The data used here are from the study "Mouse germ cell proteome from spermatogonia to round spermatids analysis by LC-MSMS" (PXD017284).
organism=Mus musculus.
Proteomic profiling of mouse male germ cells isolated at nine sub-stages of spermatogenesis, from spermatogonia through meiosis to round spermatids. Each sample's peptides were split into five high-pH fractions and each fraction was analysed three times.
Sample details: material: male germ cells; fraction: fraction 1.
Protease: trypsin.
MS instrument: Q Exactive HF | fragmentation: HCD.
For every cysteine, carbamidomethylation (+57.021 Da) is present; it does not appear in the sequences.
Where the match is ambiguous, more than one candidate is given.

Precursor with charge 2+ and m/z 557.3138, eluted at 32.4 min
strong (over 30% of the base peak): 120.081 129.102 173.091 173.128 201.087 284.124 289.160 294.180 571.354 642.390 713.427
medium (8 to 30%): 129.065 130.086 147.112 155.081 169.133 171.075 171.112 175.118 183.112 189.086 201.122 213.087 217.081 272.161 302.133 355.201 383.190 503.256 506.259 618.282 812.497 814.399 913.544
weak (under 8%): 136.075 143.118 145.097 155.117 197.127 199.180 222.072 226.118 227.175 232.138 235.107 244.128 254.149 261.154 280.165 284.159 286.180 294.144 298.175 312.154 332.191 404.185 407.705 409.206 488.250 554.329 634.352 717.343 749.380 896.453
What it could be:
  AETVAAPVTVR: 99%
Mods: none | Calculated mass: 1112.6190 Da | Mass error: -5.3 ppm | Bond coverage: 6 of 10 | Protein's organism: Mus musculus | Precursor neutral mass: 1112.613 Da | Residues the ladder does not order: A1-E2, P7-V10
Interpreted peaks: 143.118: int VA-CO, 169.133: int PV-CO, 171.112: int VA, 173.091: a2, 173.128: int TV-CO, 175.118: y1, 183.112: int TV-H2O, 197.127: int PV, 201.087: b2, 201.122: int TV, 254.149: int TVA-H2O, 272.161: int TVA, 280.165: int PVT-H2O, 284.124: b3-H2O, 286.180: y5^2+, 298.175: int PVT, 302.133: b3, 383.190: b4-H2O, 554.329: y5-NH3, 571.354: y5, 642.390: y6, 713.427: y7, 812.497: y8, 913.544: y9
Likely co-fragmented peptide: TDFDKPDFK (2+), giving 147.112: y1, 217.081: b2, 294.180: y2, 409.206: y3, 506.259: y4, 634.352: y5, 749.380: y6, 896.453: y7